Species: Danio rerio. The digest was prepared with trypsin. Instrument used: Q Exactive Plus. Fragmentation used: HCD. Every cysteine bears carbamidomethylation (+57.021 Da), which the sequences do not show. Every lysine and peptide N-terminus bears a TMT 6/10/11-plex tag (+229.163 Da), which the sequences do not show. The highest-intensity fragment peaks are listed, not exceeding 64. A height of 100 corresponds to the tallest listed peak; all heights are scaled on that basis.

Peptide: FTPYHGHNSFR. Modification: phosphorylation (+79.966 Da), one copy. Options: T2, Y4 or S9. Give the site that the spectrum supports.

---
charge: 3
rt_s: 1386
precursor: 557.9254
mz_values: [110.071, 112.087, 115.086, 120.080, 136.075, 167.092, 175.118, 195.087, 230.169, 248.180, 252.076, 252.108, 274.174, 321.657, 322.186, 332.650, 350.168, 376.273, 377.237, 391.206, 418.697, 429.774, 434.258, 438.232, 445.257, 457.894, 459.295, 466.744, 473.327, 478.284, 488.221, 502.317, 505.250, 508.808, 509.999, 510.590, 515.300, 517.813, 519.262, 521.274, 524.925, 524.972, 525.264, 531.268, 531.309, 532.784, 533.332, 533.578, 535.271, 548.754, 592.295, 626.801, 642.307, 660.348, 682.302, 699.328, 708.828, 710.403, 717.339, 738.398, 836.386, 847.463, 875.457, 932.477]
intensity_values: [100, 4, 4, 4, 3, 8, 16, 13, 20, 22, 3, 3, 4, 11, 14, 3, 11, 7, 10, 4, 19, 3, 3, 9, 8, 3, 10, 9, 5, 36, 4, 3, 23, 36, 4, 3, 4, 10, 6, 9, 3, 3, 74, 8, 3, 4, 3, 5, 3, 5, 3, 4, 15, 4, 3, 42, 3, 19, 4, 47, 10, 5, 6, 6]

The modification must be on S9, not on Y4, to fit b5 2+ at 438.232, b6 2+ at 466.744 and b4 at 738.398. Checked against b5 2+ at 438.232, b2 at 478.284 and b4 at 738.398: S9 fits, no fit for T2. The modification sits at S9, so the peptide is FTPYHGHNS[+79.9663]FR.

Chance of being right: 99%
Annotated peaks:
m/z 175.12: y1
m/z 322.19: y2
m/z 377.24: b1
m/z 478.28: b2
m/z 738.40: b4
m/z 875.46: b5
m/z 438.23: b5 2+
m/z 932.48: b6
m/z 466.74: b6 2+
m/z 535.27: b7 2+
m/z 592.30: b8 2+
m/z 391.21: y3-H3PO4
m/z 505.25: y4-H3PO4
m/z 642.31: y5-H3PO4
m/z 321.66: y5-H3PO4 2+
m/z 699.33: y6-H3PO4
m/z 350.17: y6-H3PO4 2+
m/z 836.39: y7-H3PO4
m/z 418.70: y7-H3PO4 2+
m/z 548.75: y9-H3PO4 2+
m/z 626.80: b9-H3PO4 2+
m/z 710.40: a4
m/z 847.46: a5
m/z 525.26: parent-H3PO4 3+
m/z 167.09: int HG-CO
m/z 195.09: int HG
m/z 252.11: int HN
m/z 110.07: imm H
m/z 112.09: imm R-NH3
m/z 120.08: imm F
m/z 136.08: imm Y
m/z 230.17: cleaved tag